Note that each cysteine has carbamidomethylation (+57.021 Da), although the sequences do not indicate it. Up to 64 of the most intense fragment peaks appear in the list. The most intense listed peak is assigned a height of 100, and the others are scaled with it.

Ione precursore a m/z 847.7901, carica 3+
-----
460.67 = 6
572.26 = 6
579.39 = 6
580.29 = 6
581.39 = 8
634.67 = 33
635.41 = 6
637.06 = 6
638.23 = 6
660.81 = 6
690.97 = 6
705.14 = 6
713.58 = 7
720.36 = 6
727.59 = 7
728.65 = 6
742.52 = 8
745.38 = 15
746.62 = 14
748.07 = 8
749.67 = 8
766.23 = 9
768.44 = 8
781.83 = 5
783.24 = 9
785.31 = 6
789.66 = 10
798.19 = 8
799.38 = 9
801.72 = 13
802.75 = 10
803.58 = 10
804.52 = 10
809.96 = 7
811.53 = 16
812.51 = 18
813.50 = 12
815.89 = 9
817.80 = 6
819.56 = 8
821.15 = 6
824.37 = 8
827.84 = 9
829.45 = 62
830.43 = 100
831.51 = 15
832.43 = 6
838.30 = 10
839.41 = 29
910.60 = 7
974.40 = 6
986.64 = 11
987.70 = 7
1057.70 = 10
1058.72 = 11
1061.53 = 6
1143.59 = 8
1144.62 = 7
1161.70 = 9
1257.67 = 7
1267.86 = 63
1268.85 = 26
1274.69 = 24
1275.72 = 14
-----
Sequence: CRDVVDLSESLPLAEELNLLKK
Reliability: high, 90%
Competing matches: none
Molecular formula: C110H189N29O37S
Error: -1.4 ppm
Taxon: Homo sapiens
Order taken from the database: C1-D6, L7-S10, P12-L13, E15-K22
Fragment matches: 830.43 is a7; 1267.86 is y11; 634.67 is y11(2+); 1268.85 is y11+i; 1274.69 is b11; 745.38 is b6; 1275.72 is b11+i; 986.64 is y8; 1057.70 is y9; 799.38 is y14(2+) or b21(3+); 1161.70 is b10; 1143.59 is b10-H2O; 581.39 is b10(2+); 987.70 is y8+i; 1257.67 is b11-NH3; 690.97 is y12(2+)

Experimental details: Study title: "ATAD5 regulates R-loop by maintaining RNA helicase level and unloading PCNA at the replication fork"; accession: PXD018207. Sample: Homo sapiens. Experimental condition: strain: HEK293T; material: nuclear extract; treatment: bait Strep-tagII-ATAD5; extract: Strep-Tactin pull-down. Protease for the digest: trypsin. Mass spectrometer: Orbitrap Fusion Lumos. Fragmentation method: CID. Expect fragment mass errors of up to 0.5 m/z.